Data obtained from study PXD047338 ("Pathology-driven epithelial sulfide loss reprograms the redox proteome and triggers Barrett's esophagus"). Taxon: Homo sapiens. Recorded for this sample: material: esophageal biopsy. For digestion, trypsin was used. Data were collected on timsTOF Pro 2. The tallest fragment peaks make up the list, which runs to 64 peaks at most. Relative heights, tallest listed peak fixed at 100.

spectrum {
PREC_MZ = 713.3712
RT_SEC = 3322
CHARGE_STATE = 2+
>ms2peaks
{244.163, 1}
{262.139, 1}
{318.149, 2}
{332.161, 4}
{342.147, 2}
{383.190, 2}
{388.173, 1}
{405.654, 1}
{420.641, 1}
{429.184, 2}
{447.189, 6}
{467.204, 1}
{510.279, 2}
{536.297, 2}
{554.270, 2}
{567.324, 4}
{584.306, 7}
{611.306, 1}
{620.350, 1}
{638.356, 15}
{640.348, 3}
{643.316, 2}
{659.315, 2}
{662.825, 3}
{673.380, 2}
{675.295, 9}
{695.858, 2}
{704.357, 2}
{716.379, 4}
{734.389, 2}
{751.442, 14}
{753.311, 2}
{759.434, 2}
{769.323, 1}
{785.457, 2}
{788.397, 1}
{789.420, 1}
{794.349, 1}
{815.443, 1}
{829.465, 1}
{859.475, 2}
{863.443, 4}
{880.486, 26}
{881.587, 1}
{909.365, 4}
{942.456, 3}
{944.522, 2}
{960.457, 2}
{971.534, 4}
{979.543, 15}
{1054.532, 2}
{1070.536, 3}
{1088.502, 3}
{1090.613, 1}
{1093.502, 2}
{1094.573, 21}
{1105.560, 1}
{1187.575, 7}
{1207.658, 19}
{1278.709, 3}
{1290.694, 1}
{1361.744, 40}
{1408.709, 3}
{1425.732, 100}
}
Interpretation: M(+15.99)ALDVEIATYRK (0.99)
PTMs: oxidation on M1; Elemental formula: C62H104N16O20S; Precursor error: -3.9 ppm; Share of listed intensity explained: 65%; Bond coverage: 9 of 11; From protein: Desmin (DES, P17661); Protein positions: 396-407; Taxon: Homo sapiens; Measured neutral mass: 1424.728 Da
Ion assignments: 567.324 y4+; 638.356 y5+; 751.442 y6+; 880.486 y7+; 979.543 y8+; 1094.573 y9+; 1207.658 y10+; 1278.709 y11+; 332.161 b3+; 447.189 b4+; 675.295 b6+; 788.397 b7+; 960.457 b9+; 620.350 y5-H2O+; 863.443 y7-NH3+; 383.190 b4-CH4SO+; 429.184 b4-H2O+; 942.456 b9-H2O+; 704.357 parent-H2O++; 1425.732 parent+